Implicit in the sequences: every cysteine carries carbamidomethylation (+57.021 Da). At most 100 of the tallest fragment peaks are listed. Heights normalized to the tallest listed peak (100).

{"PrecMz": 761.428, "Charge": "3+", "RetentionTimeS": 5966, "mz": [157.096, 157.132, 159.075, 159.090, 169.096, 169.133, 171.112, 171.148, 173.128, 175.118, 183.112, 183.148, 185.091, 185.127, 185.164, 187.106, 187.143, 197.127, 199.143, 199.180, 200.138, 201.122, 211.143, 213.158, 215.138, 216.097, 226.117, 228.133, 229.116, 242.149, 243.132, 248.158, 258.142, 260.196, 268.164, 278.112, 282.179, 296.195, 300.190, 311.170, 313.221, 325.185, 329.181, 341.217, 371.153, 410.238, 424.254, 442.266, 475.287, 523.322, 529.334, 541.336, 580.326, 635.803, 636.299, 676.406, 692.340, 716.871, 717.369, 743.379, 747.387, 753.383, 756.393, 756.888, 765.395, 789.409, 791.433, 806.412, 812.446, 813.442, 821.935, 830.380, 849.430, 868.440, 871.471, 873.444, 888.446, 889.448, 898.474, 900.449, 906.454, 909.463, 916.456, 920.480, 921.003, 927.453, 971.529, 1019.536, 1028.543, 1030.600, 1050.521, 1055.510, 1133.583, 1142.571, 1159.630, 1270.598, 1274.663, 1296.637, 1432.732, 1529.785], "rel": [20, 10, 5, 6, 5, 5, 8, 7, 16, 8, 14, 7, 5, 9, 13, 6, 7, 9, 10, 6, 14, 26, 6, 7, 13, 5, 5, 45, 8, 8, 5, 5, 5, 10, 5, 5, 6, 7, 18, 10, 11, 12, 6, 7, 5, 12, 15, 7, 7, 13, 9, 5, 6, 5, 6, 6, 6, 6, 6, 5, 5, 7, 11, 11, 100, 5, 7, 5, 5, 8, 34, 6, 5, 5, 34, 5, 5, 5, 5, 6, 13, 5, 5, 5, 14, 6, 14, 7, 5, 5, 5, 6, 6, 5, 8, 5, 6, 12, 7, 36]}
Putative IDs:
1. VGALTVVLPSADEATRVQSQLK [99%]
Theoretical neutral mass: 2281.2642 Da
Bond coverage: 13 of 21
Order taken from the database: V1-G2, S10-A11, A14-Q18, S19-Q20, L21-K22
Fragment matches:
157.096 b2
157.132 int AL-CO
159.075 int SA
171.148 int VV-CO
173.128 int TV-CO
183.112 int TV-H2O
183.148 int LP-CO
185.091 int PS
185.127 int AL
185.164 int VL-CO
187.143 int LT-CO
197.127 int LT-H2O
199.143 int VV
200.138 a3
201.122 int TV
211.143 int LP
213.158 int VL
215.138 int LT
216.097 int QS
228.133 b3
242.149 int QL
260.196 y2
282.179 int TVV-H2O
300.190 int TVV
311.170 int SQL-H2O
313.221 a4
329.181 int SQL
341.217 b4
371.153 int PSAD
424.254 b5-H2O
442.266 b5
475.287 y4
523.322 b6-H2O
541.336 b6
580.326 y10²⁺
716.871 y13²⁺
717.369 y13²⁺ isotope
756.393 y14-H2O²⁺
756.888 y14-NH3²⁺
765.395 y14²⁺
821.935 y15²⁺
871.471 y16²⁺
921.003 y17²⁺
971.529 y18²⁺
1030.600 y9
1159.630 y10
1274.663 y11
1432.732 y13
1529.785 y14

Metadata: Digestion enzyme: trypsin. Fragmentation was carried out by HCD, with Q Exactive Plus as the instrument.